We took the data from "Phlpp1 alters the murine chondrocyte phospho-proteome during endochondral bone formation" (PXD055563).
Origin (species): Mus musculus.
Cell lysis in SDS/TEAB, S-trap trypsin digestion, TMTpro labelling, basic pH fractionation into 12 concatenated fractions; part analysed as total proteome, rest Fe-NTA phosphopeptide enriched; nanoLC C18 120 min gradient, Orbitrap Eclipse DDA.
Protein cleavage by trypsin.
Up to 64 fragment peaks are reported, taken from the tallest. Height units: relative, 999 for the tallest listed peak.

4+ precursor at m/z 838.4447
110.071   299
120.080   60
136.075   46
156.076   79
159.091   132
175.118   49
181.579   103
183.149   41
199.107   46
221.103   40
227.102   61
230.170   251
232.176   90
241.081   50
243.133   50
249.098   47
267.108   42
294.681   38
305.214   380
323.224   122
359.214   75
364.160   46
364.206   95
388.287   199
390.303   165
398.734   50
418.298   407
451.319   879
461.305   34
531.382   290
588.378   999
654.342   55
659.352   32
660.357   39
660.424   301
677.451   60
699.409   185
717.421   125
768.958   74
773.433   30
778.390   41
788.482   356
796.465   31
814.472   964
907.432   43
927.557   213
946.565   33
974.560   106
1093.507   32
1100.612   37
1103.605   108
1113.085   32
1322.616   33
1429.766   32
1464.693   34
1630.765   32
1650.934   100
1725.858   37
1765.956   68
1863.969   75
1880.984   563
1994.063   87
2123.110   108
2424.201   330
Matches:
  (+304.21)-LLEQWEK(+304.21)DDDIEEGDLPEHK(+304.21)	secure
Mods: a TMTpro tag on the N-terminus, a TMTpro tag on K7 and a TMTpro tag on K20 | Explained intensity: 80% | Bond coverage: 16 of 19 | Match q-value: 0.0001 | Protein's organism: Mus musculus | Neutral mass: 3349.750 Da
Annotation: y1 (451.32), y2 (588.38), y3 (717.42), y3 2+ (359.21), y4 (814.47), y5 (927.56), b1 (418.30), b2 (531.38), b3 (660.42), b4 (788.48), b5 (974.56), b6 (1103.61), b8 (1650.93), b9 (1765.96), b10 (1880.98), b11 (1994.06), b12 (2123.11), b15 (2424.20), y3-H2O (699.41), y4-H2O (796.47), y4-H2O 2+ (398.73), b10-NH3 (1863.97), a1 (390.30), a5 (946.57), PE-CO internal (199.11), PE internal (227.10), LE internal (243.13), EH-H2O internal (249.10), EH internal (267.11), PEH internal (364.16), K(+304.21)DDD internal (778.39), imm H (110.07), imm W (159.09), whole tag (305.21)